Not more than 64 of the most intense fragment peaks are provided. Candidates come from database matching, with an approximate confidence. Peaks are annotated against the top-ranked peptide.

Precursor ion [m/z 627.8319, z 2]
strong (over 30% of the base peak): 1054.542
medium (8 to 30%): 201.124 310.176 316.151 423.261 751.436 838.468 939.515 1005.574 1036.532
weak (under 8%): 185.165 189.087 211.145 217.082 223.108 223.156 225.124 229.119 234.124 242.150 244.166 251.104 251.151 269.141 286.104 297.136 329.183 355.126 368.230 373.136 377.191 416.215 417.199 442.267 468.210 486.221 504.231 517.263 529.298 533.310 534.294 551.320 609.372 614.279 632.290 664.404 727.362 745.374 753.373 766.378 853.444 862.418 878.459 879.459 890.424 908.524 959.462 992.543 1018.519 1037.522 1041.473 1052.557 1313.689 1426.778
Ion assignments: internal TS (189.087), b2 (201.124), internal DT (217.082), internal ID (229.119), internal LQ (242.150), y2 (310.176), b3 (316.151), internal SLQ (329.183), internal SSLQ (416.215), b4 (417.199), y3 (423.261), internal SLQL (442.267), b5-H2O (486.221), b5 (504.231), y4-H2O (533.310), y4-NH3 (534.294), y4 (551.320), y5 (664.404), y6 (751.436), y7 (838.468), y8 (939.515), y9-H2O (1036.532), y9-NH3 (1037.522), y9 (1054.542)
Best match: SIDTSSLQLYK
Match confidence: high, 99%
Molecular formula: C55H91N13O20
Monoisotopic mass: 1253.6503 Da
Error: -0.9 ppm
Bonds covered: 8 of 10
Protein match: Nucleoporin NUP188 (NUP188, P52593)
Species: Saccharomyces cerevisiae
Neutral mass: 1253.649 Da
Order not fixed by the main ion series: S1-I2, Y10-K11

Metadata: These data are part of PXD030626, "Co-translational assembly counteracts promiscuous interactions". The analysed material came from Saccharomyces cerevisiae. Sample details: material: affinity pull-down eluate. The digest was prepared with trypsin. The instrument was Orbitrap Fusion Lumos. Note that fragments of known charge are reported as if singly charged.